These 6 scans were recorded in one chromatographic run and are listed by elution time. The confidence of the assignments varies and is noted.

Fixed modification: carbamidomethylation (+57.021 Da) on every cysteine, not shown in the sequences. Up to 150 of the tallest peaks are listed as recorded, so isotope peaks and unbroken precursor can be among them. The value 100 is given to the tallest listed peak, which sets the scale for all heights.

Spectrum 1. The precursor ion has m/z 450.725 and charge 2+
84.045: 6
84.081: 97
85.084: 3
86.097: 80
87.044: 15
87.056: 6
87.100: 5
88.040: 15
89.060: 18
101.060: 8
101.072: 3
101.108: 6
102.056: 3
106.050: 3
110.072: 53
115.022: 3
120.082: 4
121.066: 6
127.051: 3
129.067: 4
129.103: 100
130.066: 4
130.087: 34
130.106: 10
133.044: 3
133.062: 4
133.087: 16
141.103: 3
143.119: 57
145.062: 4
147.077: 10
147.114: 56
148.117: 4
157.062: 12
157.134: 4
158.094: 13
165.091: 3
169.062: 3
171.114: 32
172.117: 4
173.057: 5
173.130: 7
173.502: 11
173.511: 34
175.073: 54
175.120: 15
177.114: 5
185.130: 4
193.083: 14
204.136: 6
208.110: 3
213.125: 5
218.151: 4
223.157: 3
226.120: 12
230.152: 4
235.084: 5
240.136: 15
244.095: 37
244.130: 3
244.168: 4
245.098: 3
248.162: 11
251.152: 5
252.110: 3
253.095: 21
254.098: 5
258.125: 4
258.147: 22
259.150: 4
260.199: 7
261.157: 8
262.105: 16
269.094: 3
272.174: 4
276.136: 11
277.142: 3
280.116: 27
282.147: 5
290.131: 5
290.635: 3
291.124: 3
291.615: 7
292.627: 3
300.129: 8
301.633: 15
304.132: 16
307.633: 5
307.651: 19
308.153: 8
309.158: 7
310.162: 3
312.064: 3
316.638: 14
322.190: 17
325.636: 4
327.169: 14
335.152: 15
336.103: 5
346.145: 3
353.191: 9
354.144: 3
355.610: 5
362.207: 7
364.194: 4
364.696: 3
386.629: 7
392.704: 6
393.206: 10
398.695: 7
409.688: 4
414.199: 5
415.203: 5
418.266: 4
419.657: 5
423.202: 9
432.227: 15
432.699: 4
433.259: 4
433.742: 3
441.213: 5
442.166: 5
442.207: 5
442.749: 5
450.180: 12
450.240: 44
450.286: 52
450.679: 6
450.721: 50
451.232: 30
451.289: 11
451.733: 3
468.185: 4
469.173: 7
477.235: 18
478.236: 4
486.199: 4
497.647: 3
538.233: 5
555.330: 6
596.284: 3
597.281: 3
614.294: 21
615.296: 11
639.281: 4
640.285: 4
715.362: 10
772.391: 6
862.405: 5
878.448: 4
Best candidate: DGIHDTNK picked at isotope +1 (prob. 90%)
Calculated monoisotopic mass: 898.4145 Da | Share of listed intensity explained: 37% | Source protein: Protein SSO1 (SSO1, P32867)
Fragment annotation: 129.103 y1-H2O, 84.081 immonium K-NH3, 86.097 immonium L/I, 147.114 y1, 110.072 immonium H, 130.087 y1-NH3, 258.147 a3, 614.294 y5, 307.651 y5(2+), 477.235 y4, 88.040 a1, 615.296 y5 isotope, 130.106 y1-H2O isotope, 393.206 y7(2+) isotope, 423.202 b4, 308.153 y5(2+) isotope, 261.157 y2, 362.207 y3, 87.056 immonium N, 101.108 immonium K, 392.704 y7(2+), 538.233 b5, 173.057 b2, 441.213 precursor-H2O(2+), 87.100 immonium L/I isotope, 148.117 y1 isotope, 478.236 y4 isotope, 145.062 a2, 639.281 b6, 640.285 b6 isotope, 364.194 y6(2+), 468.185 int(HDTN), 259.150 a3 isotope, 85.084 immonium K-NH3 isotope, 364.696 y6(2+) isotope, 244.130 y2-NH3, 596.284 y5-H2O, 354.144 int(HDT)

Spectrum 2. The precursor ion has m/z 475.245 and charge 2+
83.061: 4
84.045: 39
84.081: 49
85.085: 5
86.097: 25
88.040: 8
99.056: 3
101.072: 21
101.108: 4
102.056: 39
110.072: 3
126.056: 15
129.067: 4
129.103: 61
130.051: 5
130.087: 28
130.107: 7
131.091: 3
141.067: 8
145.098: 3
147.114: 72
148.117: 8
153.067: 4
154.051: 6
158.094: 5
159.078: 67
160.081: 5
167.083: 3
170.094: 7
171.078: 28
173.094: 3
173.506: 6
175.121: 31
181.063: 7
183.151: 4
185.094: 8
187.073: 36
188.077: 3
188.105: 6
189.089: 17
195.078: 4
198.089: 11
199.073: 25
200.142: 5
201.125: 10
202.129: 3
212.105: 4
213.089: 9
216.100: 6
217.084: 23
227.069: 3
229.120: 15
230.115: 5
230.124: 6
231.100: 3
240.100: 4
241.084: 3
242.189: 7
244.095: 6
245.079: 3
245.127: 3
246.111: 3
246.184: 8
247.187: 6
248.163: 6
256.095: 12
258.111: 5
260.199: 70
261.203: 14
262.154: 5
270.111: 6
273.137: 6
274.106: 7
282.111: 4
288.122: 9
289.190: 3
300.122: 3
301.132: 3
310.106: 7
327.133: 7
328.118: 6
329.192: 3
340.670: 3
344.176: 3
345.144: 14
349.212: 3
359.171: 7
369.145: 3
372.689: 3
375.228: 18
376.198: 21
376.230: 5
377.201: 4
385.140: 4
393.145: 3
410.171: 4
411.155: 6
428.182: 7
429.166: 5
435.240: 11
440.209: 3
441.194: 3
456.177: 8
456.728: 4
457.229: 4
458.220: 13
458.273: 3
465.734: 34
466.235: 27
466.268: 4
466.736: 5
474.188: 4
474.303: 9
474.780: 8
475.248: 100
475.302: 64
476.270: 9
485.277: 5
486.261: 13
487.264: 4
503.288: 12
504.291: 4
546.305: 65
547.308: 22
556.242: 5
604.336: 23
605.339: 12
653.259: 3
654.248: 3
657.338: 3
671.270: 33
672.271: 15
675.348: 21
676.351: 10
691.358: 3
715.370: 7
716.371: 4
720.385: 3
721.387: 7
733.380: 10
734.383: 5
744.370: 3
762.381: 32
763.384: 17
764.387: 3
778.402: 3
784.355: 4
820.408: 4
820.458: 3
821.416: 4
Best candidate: QSETQDLK picked at isotope +1 (prob. 90%)
Calculated monoisotopic mass: 947.4560 Da | Share of listed intensity explained: 45% | Source protein: Constitutive acid phosphatase (PHO3, P24031)
Fragment annotation: 147.114 y1, 260.199 y2, 129.103 y1-H2O, 84.081 immonium K-NH3, 102.056 immonium E, 84.045 immonium E-H2O, 465.734 precursor-H2O(2+), 671.270 b6-H2O, 130.087 y1-NH3, 466.235 precursor-H2O(2+) isotope, 86.097 immonium L/I, 199.073 b2-NH3, 604.336 y5, 101.072 a1, 375.228 y3, 672.271 b6-H2O isotope, 345.144 b3, 261.203 y2 isotope, 486.261 y4-NH3, 503.288 y4, 605.339 y5 isotope, 198.089 b2-H2O, 733.380 y6, 88.040 immonium D, 148.117 y1 isotope, 428.182 b4-H2O, 130.107 y1-H2O isotope, 715.370 y6-H2O, 242.189 y2-H2O, 327.133 b3-H2O, 328.118 b3-NH3, 216.100 b2, 188.105 a2, 466.736 precursor-H2O(2+) 2nd isotope, 376.230 y3 isotope, 429.166 b4-NH3, 85.085 immonium K-NH3 isotope, 734.383 y6 isotope, 485.277 y4-H2O, 556.242 b5-H2O, 504.291 y4 isotope, 716.371 y6-H2O isotope, 487.264 y4-NH3 isotope, 820.408 y7, 821.416 y7 isotope, 101.108 immonium K, 474.188 int(ETQD), 784.355 b7-H2O, 131.091 y1-NH3 isotope

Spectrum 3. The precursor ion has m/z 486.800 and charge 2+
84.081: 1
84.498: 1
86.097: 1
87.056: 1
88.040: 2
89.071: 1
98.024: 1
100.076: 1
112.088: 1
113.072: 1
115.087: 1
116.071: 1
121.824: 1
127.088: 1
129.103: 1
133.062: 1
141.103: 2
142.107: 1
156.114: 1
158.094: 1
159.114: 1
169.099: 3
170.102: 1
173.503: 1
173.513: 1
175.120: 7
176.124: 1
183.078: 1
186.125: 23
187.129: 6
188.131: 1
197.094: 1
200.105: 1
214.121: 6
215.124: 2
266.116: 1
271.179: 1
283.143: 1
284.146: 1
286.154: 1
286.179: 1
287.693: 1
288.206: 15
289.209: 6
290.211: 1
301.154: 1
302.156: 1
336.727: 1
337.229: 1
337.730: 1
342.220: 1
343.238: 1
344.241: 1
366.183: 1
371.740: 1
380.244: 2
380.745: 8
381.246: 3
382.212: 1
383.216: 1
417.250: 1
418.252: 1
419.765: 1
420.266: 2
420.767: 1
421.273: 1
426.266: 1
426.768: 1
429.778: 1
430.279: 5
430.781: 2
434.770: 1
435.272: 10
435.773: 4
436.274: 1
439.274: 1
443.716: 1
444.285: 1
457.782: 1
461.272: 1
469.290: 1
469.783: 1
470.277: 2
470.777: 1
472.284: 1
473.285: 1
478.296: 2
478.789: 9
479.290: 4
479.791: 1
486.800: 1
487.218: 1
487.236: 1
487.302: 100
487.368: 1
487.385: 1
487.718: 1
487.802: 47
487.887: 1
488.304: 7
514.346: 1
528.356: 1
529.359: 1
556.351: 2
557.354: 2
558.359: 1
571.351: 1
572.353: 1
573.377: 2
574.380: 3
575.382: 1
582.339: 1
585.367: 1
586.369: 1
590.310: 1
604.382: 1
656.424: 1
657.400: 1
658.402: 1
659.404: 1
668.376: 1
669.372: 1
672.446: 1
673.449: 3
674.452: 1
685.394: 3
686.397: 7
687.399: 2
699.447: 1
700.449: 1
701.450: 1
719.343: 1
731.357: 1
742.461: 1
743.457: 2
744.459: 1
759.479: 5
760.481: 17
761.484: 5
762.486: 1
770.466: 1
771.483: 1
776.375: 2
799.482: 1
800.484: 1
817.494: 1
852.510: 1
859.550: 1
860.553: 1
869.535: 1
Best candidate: NVSVK(me2)EIR (prob. 90%)
Calculated monoisotopic mass: 971.5764 Da | Share of listed intensity explained: 25% | Source protein: Elongation factor 1-alpha (TEF1, P02994)
Fragment annotation: 186.125 a2, 288.206 y2, 175.120 y1, 289.209 y2 isotope, 214.121 b2, 187.129 a2 isotope, 759.479 y6, 685.394 b6, 380.244 y6(2+), 573.377 y4, 556.351 b5, 215.124 b2 isotope, 283.143 b3-H2O, 176.124 y1 isotope, 87.056 a1, 486.800 precursor(2+), 158.094 y1-NH3, 417.250 y3, 672.446 y5, 301.154 b3, 472.284 int(SVK(me2)E), 86.097 immonium L/I, 290.211 y2 2nd isotope, 429.778 y7(2+), 271.179 y2-NH3, 284.146 b3-H2O isotope, 112.088 immonium R-NH3, 657.400 a6, 343.238 int(SVK(me2)), 336.727 y5(2+), 382.212 b4-H2O, 188.131 a2 2nd isotope, 197.094 b2-NH3, 528.356 a5, 286.179 int(K(me2)E)

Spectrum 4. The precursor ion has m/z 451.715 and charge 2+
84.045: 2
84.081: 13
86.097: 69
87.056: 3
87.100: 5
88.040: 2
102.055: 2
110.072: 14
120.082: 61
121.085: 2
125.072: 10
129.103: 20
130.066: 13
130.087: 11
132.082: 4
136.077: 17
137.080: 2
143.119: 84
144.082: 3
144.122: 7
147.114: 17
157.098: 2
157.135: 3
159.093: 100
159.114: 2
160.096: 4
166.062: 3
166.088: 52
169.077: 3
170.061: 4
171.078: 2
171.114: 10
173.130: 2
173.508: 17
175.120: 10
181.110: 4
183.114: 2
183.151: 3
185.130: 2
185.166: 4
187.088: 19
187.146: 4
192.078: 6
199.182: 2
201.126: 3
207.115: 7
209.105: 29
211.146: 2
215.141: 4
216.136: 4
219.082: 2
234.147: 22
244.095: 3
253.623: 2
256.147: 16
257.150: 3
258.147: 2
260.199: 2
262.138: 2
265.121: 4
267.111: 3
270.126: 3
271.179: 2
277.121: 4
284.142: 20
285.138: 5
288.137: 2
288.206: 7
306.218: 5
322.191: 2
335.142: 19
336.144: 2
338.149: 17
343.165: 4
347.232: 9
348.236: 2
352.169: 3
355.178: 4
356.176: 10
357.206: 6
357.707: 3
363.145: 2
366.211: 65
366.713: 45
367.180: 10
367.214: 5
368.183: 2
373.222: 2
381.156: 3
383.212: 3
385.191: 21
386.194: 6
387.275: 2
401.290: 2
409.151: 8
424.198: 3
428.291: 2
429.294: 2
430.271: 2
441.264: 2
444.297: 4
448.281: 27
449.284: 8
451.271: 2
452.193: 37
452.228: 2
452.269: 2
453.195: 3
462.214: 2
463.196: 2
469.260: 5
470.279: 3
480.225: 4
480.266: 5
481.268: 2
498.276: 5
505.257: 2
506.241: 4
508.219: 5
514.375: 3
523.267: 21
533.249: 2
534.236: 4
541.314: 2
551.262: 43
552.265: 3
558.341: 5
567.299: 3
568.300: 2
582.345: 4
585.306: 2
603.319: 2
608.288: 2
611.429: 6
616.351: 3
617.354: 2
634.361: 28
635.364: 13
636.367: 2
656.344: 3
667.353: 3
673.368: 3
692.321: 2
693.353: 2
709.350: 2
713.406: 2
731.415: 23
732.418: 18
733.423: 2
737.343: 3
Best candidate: AHENVWF (prob. 80%)
Fragment annotation: 159.093 immonium W, 120.082 immonium F, 166.088 y1, 551.262 b5, 209.105 b2, 523.267 a5, 338.149 b3, 110.072 immonium H, 480.225 int(HENV), 160.096 immonium W isotope, 534.236 b5-NH3, 181.110 a2, 343.165 int(ENV), 87.056 immonium N, 352.169 y2, 552.265 b5 isotope, 381.156 int(HEN), 737.343 b6, 84.045 immonium E-H2O, 363.145 int(HEN-H2O), 533.249 b5-H2O, 709.350 a6, 121.085 immonium F isotope, 102.055 immonium E

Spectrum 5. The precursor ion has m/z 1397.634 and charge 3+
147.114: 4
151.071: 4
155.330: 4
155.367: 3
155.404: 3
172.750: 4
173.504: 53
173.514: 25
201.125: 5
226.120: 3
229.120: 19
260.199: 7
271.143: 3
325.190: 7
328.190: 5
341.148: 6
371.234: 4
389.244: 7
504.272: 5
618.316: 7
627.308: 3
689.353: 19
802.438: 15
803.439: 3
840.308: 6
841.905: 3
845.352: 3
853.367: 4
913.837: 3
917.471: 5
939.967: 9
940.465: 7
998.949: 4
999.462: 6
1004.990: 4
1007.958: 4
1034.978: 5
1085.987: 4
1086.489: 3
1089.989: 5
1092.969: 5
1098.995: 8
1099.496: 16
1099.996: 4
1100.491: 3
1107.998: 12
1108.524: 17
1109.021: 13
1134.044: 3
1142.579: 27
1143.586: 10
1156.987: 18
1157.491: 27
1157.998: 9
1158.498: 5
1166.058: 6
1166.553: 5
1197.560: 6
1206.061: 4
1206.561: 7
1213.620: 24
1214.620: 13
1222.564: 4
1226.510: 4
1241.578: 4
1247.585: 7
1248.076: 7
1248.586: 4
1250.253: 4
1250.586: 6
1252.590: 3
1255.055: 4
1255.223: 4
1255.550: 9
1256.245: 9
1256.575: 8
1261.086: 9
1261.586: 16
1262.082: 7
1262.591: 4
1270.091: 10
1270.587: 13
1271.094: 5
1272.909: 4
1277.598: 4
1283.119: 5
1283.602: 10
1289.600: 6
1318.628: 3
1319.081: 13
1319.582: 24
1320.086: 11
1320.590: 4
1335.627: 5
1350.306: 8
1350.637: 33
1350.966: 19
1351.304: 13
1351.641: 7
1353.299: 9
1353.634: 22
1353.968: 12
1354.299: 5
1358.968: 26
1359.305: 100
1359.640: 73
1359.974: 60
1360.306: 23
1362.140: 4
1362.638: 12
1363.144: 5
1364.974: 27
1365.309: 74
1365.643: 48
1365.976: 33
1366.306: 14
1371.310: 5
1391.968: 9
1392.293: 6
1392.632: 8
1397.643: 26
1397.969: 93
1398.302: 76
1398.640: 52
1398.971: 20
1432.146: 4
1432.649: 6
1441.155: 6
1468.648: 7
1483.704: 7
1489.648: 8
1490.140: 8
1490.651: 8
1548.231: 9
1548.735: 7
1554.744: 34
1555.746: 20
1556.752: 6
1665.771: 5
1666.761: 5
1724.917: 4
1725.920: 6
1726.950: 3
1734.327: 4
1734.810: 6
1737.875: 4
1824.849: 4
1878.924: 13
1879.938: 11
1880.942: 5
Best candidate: VEVT(ph)SEDEKELESAAYDHAEPVQPEDAPQDIANDELK (prob. 80%); VEVTS(ph)EDEKELESAAYDHAEPVQPEDAPQDIANDELK (prob. 15%)
The peaks do not settle the modification site.
Source protein: 3-isopropylmalate dehydratase (LEU1, P07264)
Fragment annotation, assuming the first: 1397.969 precursor(3+) isotope, 1398.302 precursor(3+) 2nd isotope, 1365.309 precursor-H3PO4(3+) isotope, 1398.640 precursor(3+) 3rd isotope, 1365.643 precursor-H3PO4(3+) 2nd isotope, 1554.744 y14, 1365.976 precursor-H3PO4(3+) 3rd isotope, 1364.974 precursor-H3PO4(3+), 1142.579 y10, 1157.491 b20(2+) isotope, 1397.643 precursor(3+), 1213.620 y11, 1319.582 b23(2+) isotope, 1555.746 y14 isotope, 689.353 y6, 229.120 b2, 1156.987 b20(2+), 802.438 y7, 1878.924 y17, 1319.081 b23(2+), 1214.620 y11 isotope, 1270.587 b23-H3PO4(2+) isotope, 1107.998 b20-H3PO4(2+), 1362.638 y25(2+) isotope, 1320.086 b23(2+) 2nd isotope, 1879.938 y17 isotope, 1270.091 b23-H3PO4(2+), 1143.586 y10 isotope, 1157.998 b20(2+) 2nd isotope, 939.967 y17(2+), 1255.550 b22(2+) isotope, 1391.968 precursor-NH3(3+), 1490.140 b26(2+) isotope, 1392.632 precursor-NH3(3+) 2nd isotope, 1489.648 b26(2+), 1490.651 b26(2+) 2nd isotope, 1206.561 b22-H3PO4(2+) isotope, 940.465 y17(2+) isotope, 325.190 int(PVQ), 1247.585 y22(2+), 618.316 y5, 389.244 y3, 1248.076 y22(2+) isotope, 260.199 y2, 1392.293 precursor-NH3(3+) isotope, 1166.058 y21(2+), 341.148 int(PQD), 1556.752 y14 2nd isotope, 840.308 b7, 1166.553 y21(2+) isotope, 328.190 b3, 1363.144 y25(2+) 2nd isotope, 1158.498 b20(2+) 3rd isotope, 917.471 y8, 201.125 a2, 1880.942 y17 2nd isotope, 1271.094 b23-H3PO4(2+) 2nd isotope, 504.272 y4, 1666.761 y15-NH3 isotope, 1665.771 y15-NH3, 1320.590 b23(2+) 3rd isotope, 1007.958 b18-H3PO4(2+), 1248.586 y22(2+) 2nd isotope, 1255.055 b22(2+), 371.234 y3-H2O, 147.114 y1, 1362.140 y25(2+), 1206.061 b22-H3PO4(2+), 226.120 int(QP), 1318.628 y24(2+), 841.905 y15(2+), 803.439 y7 isotope, 627.308 b6-H3PO4

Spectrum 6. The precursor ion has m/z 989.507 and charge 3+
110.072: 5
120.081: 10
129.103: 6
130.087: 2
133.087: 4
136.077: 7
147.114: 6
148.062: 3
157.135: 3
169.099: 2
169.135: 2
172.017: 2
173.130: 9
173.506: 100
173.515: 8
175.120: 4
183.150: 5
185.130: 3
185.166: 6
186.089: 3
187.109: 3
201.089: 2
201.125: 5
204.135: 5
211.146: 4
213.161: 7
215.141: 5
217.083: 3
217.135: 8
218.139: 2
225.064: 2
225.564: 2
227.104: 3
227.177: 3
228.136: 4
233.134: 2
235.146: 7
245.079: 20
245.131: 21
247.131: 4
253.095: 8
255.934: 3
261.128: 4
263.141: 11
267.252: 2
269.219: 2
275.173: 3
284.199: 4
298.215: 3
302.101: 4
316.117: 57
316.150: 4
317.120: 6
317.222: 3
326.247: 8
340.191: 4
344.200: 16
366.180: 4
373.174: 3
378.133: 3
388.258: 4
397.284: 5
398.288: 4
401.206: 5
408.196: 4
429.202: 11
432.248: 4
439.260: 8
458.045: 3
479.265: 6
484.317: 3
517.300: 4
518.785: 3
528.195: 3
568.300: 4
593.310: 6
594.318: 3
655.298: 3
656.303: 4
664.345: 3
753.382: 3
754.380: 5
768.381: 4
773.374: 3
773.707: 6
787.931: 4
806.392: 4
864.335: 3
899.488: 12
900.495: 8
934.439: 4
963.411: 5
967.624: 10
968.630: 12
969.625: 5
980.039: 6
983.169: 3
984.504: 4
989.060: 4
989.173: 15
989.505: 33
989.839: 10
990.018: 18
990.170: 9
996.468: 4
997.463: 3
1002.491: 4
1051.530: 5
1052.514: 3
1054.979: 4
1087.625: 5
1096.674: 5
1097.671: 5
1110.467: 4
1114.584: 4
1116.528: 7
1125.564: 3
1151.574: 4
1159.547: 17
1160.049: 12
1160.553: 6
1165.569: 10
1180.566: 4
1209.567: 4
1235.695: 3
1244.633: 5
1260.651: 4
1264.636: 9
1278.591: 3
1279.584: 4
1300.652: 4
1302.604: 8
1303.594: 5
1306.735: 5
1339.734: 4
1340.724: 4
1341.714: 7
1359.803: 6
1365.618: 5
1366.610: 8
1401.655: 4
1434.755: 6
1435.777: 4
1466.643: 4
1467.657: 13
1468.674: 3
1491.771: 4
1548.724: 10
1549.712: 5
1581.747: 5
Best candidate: HDIINAGNQSEVNPHLIFDNFTTALGK picked at isotope +1 (prob. 75%)
Fragment annotation: 989.505 precursor(3+) isotope, 989.173 precursor(3+), 120.081 immonium F, 989.839 precursor(3+) 2nd isotope, 990.170 precursor(3+) 3rd isotope, 253.095 b2, 147.114 y1, 593.310 b5, 479.265 b4, 129.103 y1-H2O, 204.135 y2, 110.072 immonium H, 1151.574 y21(2+), 388.258 y4, 366.180 b3, 1339.734 y12, 664.345 b6, 983.169 precursor-H2O(3+), 317.222 y3, 187.109 y2-NH3, 594.318 b5 isotope, 130.087 y1-NH3

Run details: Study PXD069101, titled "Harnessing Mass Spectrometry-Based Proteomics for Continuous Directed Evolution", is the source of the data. The sample material stems from Saccharomyces cerevisiae. Yeast OrthoRep populations carrying the Arabidopsis methionine synthases AtMS1 or AtMS2 were continuously evolved under rising selenomethionine in methionine-free medium. Label-free untargeted proteomics compared evolved with unevolved (starter) populations of each enzyme to assess target enzyme abundance and host methionine metabolic adaptation. Conditions of this sample: method: nano C18 LC, Orbitrap Fusion DDA, label-free. Proteolysis was carried out with trypsin. Ions fragmented via HCD.